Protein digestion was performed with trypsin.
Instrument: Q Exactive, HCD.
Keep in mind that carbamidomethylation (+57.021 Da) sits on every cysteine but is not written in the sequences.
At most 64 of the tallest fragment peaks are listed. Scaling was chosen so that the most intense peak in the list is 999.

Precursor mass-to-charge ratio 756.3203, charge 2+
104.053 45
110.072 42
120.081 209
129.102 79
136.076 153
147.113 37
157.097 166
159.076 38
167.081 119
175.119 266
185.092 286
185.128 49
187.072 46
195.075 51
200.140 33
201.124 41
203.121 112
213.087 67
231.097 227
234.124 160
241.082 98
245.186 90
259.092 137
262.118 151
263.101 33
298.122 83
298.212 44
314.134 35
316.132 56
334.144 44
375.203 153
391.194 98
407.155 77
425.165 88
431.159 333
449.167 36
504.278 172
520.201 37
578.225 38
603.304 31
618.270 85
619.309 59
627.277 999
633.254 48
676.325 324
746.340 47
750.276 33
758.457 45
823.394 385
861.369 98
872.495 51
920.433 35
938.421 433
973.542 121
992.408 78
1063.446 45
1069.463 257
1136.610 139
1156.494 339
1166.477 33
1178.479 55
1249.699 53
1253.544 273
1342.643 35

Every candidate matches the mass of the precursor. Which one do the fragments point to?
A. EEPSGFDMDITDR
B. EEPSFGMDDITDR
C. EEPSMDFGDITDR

Option C.

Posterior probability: 0.99
Ions assigned: immonium M = 104.053 | immonium F = 120.081 | PS-CO internal = 157.097 | PS-H2O internal = 167.081 | y1 = 175.119 | PS internal = 185.092 | a2 = 231.097 | b2-H2O = 241.082 | b2 = 259.092 | DF internal = 263.101 | PSM-H2O internal = 298.122 | EPS internal = 314.134 | PSM internal = 316.132 | y3 = 391.194 | b4-H2O = 425.165 | PSMD internal = 431.159 | y4 = 504.278 | PSMDF internal = 578.225 | y11-H2O(2+) = 618.270 | y5 = 619.309 | y11(2+) = 627.277 | y6 = 676.325 | y7 = 823.394 | y8 = 938.421 | y9 = 1069.463 | y10 = 1156.494 | y11 = 1253.544